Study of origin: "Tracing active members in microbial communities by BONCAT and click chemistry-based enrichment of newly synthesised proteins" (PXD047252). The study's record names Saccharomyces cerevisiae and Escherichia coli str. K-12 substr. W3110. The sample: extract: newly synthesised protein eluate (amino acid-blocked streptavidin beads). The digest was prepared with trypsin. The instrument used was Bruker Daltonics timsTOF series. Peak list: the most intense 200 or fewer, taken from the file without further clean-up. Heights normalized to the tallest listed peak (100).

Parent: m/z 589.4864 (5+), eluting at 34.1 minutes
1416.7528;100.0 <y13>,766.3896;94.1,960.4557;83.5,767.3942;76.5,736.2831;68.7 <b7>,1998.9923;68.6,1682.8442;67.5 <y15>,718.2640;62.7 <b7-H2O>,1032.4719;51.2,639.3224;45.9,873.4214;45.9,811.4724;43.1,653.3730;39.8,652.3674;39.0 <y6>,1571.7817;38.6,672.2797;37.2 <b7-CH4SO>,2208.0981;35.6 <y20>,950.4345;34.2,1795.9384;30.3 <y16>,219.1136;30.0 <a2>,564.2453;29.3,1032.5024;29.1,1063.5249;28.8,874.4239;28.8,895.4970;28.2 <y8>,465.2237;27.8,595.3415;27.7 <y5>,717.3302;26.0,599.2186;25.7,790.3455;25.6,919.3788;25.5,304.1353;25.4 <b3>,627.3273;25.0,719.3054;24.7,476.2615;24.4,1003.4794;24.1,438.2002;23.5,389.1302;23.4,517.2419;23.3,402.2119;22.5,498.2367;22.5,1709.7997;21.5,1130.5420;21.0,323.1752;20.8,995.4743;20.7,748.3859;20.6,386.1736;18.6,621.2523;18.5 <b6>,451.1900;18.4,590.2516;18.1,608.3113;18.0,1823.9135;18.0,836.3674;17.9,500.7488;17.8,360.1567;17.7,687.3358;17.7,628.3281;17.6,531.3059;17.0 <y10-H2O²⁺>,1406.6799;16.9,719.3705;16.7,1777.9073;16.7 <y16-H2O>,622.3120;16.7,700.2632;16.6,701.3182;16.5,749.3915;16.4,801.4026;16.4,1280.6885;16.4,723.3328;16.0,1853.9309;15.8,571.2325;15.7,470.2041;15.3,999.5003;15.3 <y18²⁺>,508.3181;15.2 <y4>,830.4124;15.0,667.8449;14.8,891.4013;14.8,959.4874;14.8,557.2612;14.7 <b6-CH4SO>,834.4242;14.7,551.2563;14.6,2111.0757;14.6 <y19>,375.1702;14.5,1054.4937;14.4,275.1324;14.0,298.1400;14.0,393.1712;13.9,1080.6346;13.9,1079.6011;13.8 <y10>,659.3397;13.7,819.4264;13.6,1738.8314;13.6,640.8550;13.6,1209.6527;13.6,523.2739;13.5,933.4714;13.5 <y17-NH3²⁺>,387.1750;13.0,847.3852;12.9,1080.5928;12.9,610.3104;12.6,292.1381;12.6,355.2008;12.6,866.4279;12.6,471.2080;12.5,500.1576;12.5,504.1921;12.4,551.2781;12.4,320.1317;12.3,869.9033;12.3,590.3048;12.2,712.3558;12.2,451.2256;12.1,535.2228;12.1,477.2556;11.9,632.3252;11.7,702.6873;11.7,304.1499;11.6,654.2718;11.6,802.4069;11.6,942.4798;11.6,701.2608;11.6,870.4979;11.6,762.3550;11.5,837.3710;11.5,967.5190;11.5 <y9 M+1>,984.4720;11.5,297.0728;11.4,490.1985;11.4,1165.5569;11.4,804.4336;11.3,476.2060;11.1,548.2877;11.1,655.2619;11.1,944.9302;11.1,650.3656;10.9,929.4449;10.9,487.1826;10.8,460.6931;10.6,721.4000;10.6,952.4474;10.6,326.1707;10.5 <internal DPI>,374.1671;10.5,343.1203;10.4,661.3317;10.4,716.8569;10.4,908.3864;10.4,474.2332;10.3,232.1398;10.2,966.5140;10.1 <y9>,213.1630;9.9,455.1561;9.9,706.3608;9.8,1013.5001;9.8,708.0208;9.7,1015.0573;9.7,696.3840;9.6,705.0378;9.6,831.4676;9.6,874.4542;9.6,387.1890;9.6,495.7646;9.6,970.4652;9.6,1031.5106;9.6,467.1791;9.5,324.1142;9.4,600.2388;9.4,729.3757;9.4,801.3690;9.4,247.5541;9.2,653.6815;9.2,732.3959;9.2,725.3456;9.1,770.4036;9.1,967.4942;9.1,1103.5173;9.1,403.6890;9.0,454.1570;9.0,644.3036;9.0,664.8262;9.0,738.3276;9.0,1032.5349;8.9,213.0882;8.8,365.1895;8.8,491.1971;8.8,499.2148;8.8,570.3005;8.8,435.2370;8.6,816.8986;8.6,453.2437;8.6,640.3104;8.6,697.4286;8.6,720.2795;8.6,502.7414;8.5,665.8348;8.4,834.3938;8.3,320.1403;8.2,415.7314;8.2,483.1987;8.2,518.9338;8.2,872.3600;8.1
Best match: M[+15.9949]VGTTDDPIDSLEHHAEIAKDGSFTIK
Estimated confidence: 99%
Runners-up: nothing close
Modifications: oxidation on M1
Chemical formula: C126H199N33O46S
Theoretical neutral mass: 2942.3968 Da
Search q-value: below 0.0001
From protein: Uronate isomerase (uxaC, Q8XAI7)
Neutral mass: 2942.396 Da